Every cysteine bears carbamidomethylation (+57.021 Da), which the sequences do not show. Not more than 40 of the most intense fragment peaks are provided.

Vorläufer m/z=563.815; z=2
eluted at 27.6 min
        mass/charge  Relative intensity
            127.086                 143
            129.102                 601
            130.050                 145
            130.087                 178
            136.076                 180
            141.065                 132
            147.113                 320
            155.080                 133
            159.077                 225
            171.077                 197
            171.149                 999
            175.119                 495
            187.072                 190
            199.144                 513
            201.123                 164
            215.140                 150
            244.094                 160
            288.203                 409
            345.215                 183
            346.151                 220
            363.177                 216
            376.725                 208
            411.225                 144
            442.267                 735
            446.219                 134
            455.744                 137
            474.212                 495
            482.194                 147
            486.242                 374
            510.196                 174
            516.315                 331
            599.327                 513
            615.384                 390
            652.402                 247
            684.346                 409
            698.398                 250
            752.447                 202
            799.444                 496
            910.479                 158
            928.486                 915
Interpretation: VVETVLSHSR (99%)
Modifications: none | Chemical formula: C48H83N15O16 | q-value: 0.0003 | Neutral mass: 1125.615 Da | Order taken from the database: S7-S9
Ion assignments: y(1) 175.119 | y(4) 486.242 | y(5) 599.327 | y(6) 698.398 | y(7) 799.444 | y(8) 928.486 | b(2) 199.144 | y(8)-H2O 910.479 | y(8)-H2O^2+ 455.744 | b(4)-H2O 411.225 | a(2) 171.149 | internal TV 201.123

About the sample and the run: The origin of the sample is Sporothrix sp. Protease: trypsin. Mass spectrometer: Orbitrap Exploris 480. Fragmentation method: HCD.